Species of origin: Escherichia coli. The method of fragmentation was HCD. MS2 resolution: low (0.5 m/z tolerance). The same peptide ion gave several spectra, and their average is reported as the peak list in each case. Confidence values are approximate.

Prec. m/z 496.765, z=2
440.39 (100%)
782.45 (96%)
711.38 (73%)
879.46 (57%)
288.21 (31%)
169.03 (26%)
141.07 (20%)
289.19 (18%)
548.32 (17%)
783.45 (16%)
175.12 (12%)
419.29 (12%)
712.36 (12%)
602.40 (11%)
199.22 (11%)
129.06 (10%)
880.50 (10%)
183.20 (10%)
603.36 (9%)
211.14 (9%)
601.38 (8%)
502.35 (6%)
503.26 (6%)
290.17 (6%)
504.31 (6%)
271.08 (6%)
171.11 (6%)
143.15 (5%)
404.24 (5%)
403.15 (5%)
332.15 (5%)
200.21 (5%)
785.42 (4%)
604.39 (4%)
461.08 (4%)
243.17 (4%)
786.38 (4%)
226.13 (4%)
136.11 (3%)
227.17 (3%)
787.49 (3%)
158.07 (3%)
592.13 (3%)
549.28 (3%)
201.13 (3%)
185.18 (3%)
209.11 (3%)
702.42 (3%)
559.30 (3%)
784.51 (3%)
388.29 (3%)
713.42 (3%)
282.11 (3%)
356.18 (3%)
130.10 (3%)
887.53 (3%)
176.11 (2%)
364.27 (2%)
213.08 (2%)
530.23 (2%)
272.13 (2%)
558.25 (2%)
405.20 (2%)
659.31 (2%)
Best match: IPAYEMIR
Posterior probability: 99%
Could also be: nothing close
Formula: C45H73N11O12S | Monoisotopic mass: 991.5161 Da | Backbone bonds with an ion: 7 of 7 | Protein: UPF0313 protein YgiQ (ygiQ, Q46861) | Protein positions: 370-377 | Species: Escherichia coli
Assignments: 136.11 -> imm(Y), 158.07 -> y1-NH3, 175.12 -> y1, 183.20 -> a2, 211.14 -> b2, 282.11 -> b3, 288.21 -> y2, 356.18 -> y5++, 419.29 -> y3, 440.39 -> y7++, 530.23 -> y4-H2O, 548.32 -> y4, 549.28 -> y4 isotope, 711.38 -> y5, 712.36 -> y5 isotope, 782.45 -> y6, 783.45 -> y6 isotope, 879.46 -> y7, 880.50 -> y7 isotope